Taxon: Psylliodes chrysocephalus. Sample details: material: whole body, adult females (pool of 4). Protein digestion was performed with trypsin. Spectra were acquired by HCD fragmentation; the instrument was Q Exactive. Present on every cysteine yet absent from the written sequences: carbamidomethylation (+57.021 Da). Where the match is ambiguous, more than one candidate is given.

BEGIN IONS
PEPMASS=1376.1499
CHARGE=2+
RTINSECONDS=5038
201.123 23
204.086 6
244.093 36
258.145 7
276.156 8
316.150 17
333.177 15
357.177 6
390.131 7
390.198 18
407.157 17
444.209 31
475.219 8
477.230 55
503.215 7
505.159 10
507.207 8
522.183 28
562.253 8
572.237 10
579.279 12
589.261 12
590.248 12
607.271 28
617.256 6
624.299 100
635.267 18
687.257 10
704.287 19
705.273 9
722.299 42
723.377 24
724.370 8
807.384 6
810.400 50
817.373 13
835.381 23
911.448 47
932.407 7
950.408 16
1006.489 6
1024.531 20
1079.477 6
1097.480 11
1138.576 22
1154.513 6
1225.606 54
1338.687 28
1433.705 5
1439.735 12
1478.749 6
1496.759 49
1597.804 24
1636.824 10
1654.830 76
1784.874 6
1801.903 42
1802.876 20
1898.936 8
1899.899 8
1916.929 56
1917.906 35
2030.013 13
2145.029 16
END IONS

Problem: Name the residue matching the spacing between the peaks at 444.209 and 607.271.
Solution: The residue matching the gap of 163.062 is tyrosine (Y), residue mass 163.063.

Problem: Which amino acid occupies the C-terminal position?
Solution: Lysine (K)

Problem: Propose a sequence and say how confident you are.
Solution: SLDQYDIDFGTGTLSNLTSVFSNEK
Chance of being right: 0.99
Runners-up: none in contention

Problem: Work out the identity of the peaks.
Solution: 201.12 (b2) | 244.09 (internal-DQ) | 258.15 (y2-H2O) | 276.16 (y2) | 316.15 (b3) | 357.18 (internal-LDQ) | 390.20 (y3) | 407.16 (internal-DQY) | 444.21 (b4) | 477.23 (y4) | 507.21 (internal-YDID) | 522.18 (internal-DQYD) | 579.28 (a5) | 589.26 (b5-H2O) | 590.25 (b5-NH3) | 607.27 (b5) | 624.30 (y5) | 704.29 (b6-H2O) | 705.27 (b6-NH3) | 722.30 (b6) | 807.38 (a7) | 810.40 (y7) | 817.37 (b7-H2O) | 835.38 (b7) | 911.45 (y8) | 932.41 (b8-H2O) | 950.41 (b8) | 1024.53 (y9) | 1079.48 (b9-H2O) | 1097.48 (b9) | 1138.58 (y10) | 1225.61 (y11) | 1338.69 (y12) | 1439.74 (y13) | 1478.75 (y14-H2O) | 1496.76 (y14) | 1597.80 (y15) | 1636.82 (y16-H2O) | 1654.83 (y16) | 1784.87 (y17-NH3) | 1801.90 (y17) | 1899.90 (y18-NH3) | 1916.93 (y18) | 2030.01 (y19) | 2145.03 (y20)

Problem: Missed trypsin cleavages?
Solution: None were missed.

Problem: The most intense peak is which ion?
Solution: The peak at m/z 624.299 is y5: the last 5 residues (FSNEK), charge 1+.

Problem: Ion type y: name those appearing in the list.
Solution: y2, y3, y4, y5, y7, y8, y9, y10, y11, y12, y13, y14, y15, y16, y17, y18, y19 and y20.

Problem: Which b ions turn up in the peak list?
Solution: b2, b3, b4, b5, b6, b7, b8 and b9.